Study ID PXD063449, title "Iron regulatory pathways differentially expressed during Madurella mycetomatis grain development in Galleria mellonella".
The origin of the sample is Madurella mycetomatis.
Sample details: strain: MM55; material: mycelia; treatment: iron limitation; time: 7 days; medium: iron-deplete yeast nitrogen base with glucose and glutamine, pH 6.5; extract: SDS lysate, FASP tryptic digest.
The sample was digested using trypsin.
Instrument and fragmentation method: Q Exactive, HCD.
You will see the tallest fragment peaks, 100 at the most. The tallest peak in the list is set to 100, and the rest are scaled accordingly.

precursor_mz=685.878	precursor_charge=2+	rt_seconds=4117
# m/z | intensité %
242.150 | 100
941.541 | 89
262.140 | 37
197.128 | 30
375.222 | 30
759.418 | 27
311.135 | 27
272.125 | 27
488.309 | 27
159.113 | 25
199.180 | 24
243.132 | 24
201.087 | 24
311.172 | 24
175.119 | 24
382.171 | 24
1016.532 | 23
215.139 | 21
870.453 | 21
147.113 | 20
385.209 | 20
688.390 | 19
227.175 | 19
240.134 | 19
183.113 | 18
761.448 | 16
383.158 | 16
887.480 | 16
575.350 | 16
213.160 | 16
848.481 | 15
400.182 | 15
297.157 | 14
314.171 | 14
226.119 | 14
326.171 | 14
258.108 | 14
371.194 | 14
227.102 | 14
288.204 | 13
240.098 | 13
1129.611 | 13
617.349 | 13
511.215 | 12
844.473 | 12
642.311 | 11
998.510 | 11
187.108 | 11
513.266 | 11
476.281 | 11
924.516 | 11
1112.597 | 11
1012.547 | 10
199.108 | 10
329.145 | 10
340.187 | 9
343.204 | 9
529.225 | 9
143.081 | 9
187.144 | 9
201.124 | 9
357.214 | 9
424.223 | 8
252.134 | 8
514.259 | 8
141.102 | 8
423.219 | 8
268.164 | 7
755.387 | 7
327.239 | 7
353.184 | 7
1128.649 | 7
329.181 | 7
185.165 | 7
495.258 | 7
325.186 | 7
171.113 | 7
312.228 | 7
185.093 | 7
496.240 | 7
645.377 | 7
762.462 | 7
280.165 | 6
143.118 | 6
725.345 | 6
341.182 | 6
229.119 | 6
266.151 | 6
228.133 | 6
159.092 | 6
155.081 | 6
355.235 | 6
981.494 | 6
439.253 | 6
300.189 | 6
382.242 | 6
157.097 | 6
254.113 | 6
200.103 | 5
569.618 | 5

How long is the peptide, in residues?
Length: 13 residues.

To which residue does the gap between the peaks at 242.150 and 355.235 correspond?
Observed difference: 113.085. Matching residue: leucine or isoleucine (L/I). Residue mass: 113.084.

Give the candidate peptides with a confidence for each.
GALLEQAAELIDK [secure, 99%]

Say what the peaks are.
147.11 y1; 242.15 b3; 254.11 int AAE-H2O; 262.14 y2; 272.13 int AAE; 311.14 int EQA-H2O; 314.17 int AEL; 327.24 a4; 329.15 int EQA; 353.18 int LEQ-H2O; 355.24 b4; 357.21 y3-H2O; 371.19 int LEQ; 375.22 y3; 385.21 int AAEL; 400.18 int EQAA; 488.31 y4; 617.35 y5; 688.39 y6; 759.42 y7; 870.45 y8-NH3; 887.48 y8; 998.51 y9-H2O; 1016.53 y9; 1112.60 y10-NH3; 1129.61 y10

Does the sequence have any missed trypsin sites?
The peptide contains none.

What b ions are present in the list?
b3 and b4.